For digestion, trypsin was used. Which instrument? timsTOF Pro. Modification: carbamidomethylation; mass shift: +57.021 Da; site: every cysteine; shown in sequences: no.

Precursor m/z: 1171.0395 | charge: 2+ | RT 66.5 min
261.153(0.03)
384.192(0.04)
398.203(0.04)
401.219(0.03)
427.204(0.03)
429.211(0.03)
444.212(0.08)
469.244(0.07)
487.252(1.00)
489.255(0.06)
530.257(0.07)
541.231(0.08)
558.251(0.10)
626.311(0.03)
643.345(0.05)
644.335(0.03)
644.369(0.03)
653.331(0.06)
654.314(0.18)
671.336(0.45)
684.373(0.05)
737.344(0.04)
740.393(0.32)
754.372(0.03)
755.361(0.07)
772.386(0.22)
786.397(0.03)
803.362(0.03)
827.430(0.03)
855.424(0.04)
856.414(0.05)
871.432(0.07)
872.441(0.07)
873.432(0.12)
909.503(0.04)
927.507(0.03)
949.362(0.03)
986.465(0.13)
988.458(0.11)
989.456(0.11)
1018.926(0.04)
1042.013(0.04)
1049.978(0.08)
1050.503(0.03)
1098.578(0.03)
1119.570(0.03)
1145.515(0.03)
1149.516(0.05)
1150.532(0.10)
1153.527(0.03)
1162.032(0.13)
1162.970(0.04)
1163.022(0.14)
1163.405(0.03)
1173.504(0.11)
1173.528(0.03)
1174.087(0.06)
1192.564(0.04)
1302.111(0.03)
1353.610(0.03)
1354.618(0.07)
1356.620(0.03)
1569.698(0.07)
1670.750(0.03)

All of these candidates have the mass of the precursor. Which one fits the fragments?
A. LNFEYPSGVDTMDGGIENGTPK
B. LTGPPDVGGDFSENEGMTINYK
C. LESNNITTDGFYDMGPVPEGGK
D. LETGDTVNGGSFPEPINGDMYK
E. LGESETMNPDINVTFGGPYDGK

C, i.e. LESNNITTDGFYDMGPVPEGGK. Tally of matched b and y ions: 2 for A, 0 for B, 17 for C, 1 for D and 0 for E.

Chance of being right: 99%
Matched peaks: 487.252 is y5 | 671.336 is b6 | 740.393 is y8 | 772.386 is b7 | 654.314 is b6-NH3 | 1162.032 is parent-H2O^2 | 986.465 is y10 | 873.432 is b8 | 989.456 is b9 13C | 988.458 is b9 | 558.251 is b5 | 444.212 is b4 | 541.231 is b5-NH3 | 1049.978 is y20^2 | 872.441 is y9 13C | 755.361 is b7-NH3 | 469.244 is y5-H2O | 1569.698 is y15 | 530.257 is a5 | 871.432 is y9 | 653.331 is b6-H2O | 643.345 is a6 | 1149.516 is y11 | 856.414 is b8-NH3 | 1192.564 is b11 | 855.424 is b8-H2O | 1353.610 is y13 | 429.211 is int SNNI | 261.153 is y3 | 1670.750 is y16 | 754.372 is b7-H2O